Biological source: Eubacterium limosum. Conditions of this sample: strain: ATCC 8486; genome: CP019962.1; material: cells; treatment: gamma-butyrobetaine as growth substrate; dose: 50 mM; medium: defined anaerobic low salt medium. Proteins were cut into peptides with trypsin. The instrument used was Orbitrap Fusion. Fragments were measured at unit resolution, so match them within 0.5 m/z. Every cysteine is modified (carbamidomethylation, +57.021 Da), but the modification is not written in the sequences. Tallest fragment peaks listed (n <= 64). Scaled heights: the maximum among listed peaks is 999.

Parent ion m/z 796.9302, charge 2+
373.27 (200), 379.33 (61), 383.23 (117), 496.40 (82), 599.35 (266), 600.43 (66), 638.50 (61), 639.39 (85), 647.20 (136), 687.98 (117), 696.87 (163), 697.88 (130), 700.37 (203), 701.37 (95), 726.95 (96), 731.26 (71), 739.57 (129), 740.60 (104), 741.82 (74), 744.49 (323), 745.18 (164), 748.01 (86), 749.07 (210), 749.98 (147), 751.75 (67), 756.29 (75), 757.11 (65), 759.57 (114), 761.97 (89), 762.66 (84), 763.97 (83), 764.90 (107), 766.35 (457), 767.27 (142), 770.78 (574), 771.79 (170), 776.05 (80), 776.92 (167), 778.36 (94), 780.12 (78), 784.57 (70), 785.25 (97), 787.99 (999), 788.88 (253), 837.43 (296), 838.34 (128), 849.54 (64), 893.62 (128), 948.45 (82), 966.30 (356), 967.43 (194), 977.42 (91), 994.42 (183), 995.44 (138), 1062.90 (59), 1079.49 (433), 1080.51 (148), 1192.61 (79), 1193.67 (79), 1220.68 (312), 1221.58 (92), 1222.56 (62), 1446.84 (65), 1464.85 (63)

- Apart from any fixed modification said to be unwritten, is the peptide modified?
  No, nothing to report.

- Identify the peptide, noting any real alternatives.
  1. LSVTLIEHTPEPEK [high]

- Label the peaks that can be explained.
  373.27 → y3
599.35 → y5
700.37 → y6
837.43 → y7
966.30 → y8
1079.49 → y9
1192.61 → y10
696.87 → y12^2+
893.62 → b8
1220.68 → b11
1446.84 → b13
948.45 → y8-18
638.50 → y11-18^2+
383.23 → b4-18
496.40 → b5-18
787.99 → parent-18^2+
600.43 → y5 isotope
701.37 → y6 isotope
838.34 → y7 isotope
967.43 → y8 isotope
1080.51 → y9 isotope
1221.58 → b11 isotope

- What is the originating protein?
  Flavin-dependent thymidylate synthase (thyX, A0ABT5UPC4), residues 5 to 18.